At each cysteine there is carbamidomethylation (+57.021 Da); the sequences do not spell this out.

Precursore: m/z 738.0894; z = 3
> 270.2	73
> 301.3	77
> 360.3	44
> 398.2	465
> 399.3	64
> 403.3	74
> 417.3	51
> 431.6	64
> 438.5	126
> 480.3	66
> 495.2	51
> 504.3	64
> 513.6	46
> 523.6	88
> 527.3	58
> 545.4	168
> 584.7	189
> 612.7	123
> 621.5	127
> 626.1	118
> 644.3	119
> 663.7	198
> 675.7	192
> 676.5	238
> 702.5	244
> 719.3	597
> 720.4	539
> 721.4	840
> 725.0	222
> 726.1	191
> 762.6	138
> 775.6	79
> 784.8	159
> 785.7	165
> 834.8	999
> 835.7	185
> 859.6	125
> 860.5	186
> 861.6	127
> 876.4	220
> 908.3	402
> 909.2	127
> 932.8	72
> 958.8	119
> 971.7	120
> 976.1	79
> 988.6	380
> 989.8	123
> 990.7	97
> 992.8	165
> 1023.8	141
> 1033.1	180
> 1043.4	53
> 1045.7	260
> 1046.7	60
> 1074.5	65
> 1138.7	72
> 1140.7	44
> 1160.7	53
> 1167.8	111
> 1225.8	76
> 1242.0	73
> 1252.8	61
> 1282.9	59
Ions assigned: 301.3: y(3) +PGK, 398.2: y(4) +P, 545.4: y(5) +F, 644.3: y(6) +V, 971.7: y(9) +LDV, 1167.8: y(11) +PV, 584.7: y(11)^2, 762.6: b(7), 438.5: b(8)^2 +I, 988.6: b(9) +I, 1045.7: b(10) +G, 523.6: b(10)^2, 621.5: b(12)^2 +PV, 834.8: b(16)^2, 908.3: b(17)^2 +F, 399.3: y(4) iso1, 989.8: b(9) iso1, 1046.7: b(10) iso1
Candidate sequences:
1. [Formyl]-NLGHIAQIIGPVLDVVFPPGK, probability 0.55
Neutral mass: 2211.246 Da

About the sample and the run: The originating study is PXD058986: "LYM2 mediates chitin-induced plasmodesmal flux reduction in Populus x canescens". The sample analysed here came from Populus tremula x Populus alba. The sample: strain: INRA 717-1B4; material: leaf; extract: chitin bead affinity pull-down, SDS-PAGE gel slice in-gel tryptic digest. The protein sample was treated with trypsin for digestion. Analysis was carried out on LTQ Orbitrap Velos. Low-resolution MS/MS; allow 0.5 m/z on fragment masses.